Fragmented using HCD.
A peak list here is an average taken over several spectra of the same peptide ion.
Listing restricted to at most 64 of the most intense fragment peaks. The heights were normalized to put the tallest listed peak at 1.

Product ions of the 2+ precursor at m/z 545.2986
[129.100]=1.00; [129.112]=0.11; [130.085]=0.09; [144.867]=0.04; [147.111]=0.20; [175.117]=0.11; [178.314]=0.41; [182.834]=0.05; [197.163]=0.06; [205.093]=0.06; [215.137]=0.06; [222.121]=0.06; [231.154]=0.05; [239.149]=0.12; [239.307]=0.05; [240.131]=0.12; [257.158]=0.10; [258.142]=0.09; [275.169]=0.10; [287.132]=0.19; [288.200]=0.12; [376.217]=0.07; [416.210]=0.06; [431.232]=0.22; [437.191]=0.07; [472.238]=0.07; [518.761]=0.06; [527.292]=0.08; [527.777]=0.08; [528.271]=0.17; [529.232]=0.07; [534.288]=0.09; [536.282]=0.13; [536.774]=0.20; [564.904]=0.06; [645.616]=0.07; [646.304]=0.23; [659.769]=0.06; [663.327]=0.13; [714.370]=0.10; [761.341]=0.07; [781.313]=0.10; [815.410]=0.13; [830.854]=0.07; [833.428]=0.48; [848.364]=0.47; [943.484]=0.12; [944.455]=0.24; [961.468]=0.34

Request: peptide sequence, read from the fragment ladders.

The precursor, m/z 545.2986 with charge state 2+, has neutral mass 1088.583 Da.

Reading from the C-terminal end, the y series starts at water plus a proton (19.018):
y1 147.111: +128.093 = K
y2 275.169: +128.058 = Q
y3 376.217: +101.048 = T
y5 534.288: +158.071 = perhaps A + S, or G + T (order unknown)
y6 663.327: +129.039 = E
y8 833.428: +170.101 = perhaps A + V, or G + L/I (order unknown)
y9 961.468: +128.040 = Q
From the final y ion to the full peptide (MH+): 128.12 = K

Reading from the N-terminal end, the b series starts at a proton (1.007):
b2 257.158: +256.151 = perhaps K + Q (order unknown)
b? 714.370: +457.212 = residues left unassigned
b? 815.410: +101.040 = T
b? 943.484: +128.074 = Q
MH+ - H2O - last b ion: 128.10 = K

Combined: KQ{170.101}E{158.071}TQK. These steps give only the mass of each gap.

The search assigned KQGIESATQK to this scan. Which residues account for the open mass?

The gap of 170.101 is GI, calculated 170.106.
The gap of 158.071 is SA, calculated 158.069.
Calculated mass 1088.583 Da; observed 1088.583 Da.

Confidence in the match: almost certain
Peak annotations: 129.100 (y1-H2O); 130.085 (y1-NH3); 147.111 (y1); 239.149 (b2-H2O); 240.131 (b2-NH3); 257.158 (b2); 258.142 (y2-NH3); 275.169 (y2); 376.217 (y3); 472.238 (b9 2+); 534.288 (y5); 536.282 (p-H2O 2+); 536.774 (p-NH3 2+); 646.304 (y6-NH3); 663.327 (y6); 714.370 (b7); 815.410 (b8); 833.428 (y8); 943.484 (b9); 944.455 (y9-NH3); 961.468 (y9)